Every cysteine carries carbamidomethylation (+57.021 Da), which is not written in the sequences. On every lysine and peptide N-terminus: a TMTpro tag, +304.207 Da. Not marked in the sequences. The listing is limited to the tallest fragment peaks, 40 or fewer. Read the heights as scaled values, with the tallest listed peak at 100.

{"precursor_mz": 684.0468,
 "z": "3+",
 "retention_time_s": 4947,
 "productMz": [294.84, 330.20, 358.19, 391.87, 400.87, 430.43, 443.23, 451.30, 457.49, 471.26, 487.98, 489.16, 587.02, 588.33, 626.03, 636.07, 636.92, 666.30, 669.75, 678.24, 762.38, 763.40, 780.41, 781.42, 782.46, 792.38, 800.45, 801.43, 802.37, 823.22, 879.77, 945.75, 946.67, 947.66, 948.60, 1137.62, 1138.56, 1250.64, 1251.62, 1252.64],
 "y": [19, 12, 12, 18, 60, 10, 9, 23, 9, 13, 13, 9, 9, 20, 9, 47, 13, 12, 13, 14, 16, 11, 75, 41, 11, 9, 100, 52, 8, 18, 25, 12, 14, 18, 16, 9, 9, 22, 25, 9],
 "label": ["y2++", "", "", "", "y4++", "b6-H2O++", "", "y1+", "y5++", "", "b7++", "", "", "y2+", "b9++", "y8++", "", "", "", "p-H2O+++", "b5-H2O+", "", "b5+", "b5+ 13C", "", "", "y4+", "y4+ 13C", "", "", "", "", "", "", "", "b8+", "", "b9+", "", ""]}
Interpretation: YGGPTPPYIPN(+0.98)HK
Reliability: 0.98
Other contenders: none in contention
Modifications: deamidation on N11; Molecular formula: C84[13C]14H146N18[15N]4O25; Error: +0.3 ppm; Share of listed intensity explained: 64%; Bond coverage: 6 of 12; Protein: N-terminal EF-hand calcium-binding protein 2 (Necab2, F1LQY6); Neutral mass: 2049.119 Da; Order not shown by the fragments: Y1-T5, P10-N11

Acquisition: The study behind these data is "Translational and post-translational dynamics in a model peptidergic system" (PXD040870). The sample derives from Rattus norvegicus. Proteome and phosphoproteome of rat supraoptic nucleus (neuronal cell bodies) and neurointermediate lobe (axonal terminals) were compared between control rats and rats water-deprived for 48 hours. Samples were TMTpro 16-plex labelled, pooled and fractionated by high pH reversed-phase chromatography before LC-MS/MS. The sample: strain: Sprague Dawley; material: supraoptic nucleus (neuronal cell bodies); group: treatments mixed within TMT plex: control and 48 h water deprivation; fraction: 12. enzyme=trypsin. Which instrument and fragmentation? Orbitrap Fusion Lumos and CID. Fragment tolerance: 0.5 m/z.